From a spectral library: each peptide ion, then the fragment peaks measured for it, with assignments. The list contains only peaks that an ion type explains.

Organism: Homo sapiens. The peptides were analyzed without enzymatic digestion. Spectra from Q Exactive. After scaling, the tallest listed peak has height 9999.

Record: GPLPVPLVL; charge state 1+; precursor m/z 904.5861
-----
155.081 202 "b2"
169.134 304 "internal-PV-CO"
183.149 202 "internal-PL-CO"
197.128 421 "internal-PV"
211.144 906 "internal-PL"
231.170 344 "y2"
268.165 665 "b3"
310.213 1611 "internal-LPV"
337.223 200 "a4"
365.218 867 "b4"
407.265 746 "internal-PLPV"
436.291 2652 "a5"
441.308 9999 "y4"
464.286 6473 "b5"
506.334 1571 "internal-PVPLV"
637.428 7397 "y6"
646.431 390 "a7"
674.423 2523 "b7"
745.497 909 "a8"
750.512 305 "y7"
773.491 6195 "b8"
886.578 346 "parent-H2O"
-----
Confidence: 98%

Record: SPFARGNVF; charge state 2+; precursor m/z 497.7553
-----
157.097 2190 "a2"
166.086 2618 "y1"
185.092 1349 "b2"
663.357 3220 "y6"
730.362 6804 "b7"
801.434 6554 "a8"
810.425 9999 "y7"
829.434 2726 "b8"
907.486 3675 "y8"
-----
Confidence: 90%

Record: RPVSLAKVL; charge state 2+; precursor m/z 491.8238
-----
132.102 425 "y1"
200.139 715 "internal-AK"
231.170 1539 "y2"
359.267 255 "y3"
525.353 340 "a5"
553.345 1726 "b5"
596.388 1256 "a6"
606.366 230 "b6-H2O"
624.382 8877 "b6"
735.455 683 "b7-NH3"
752.476 9999 "b7"
823.549 3255 "a8"
851.542 9800 "b8"
-----
Confidence: 99%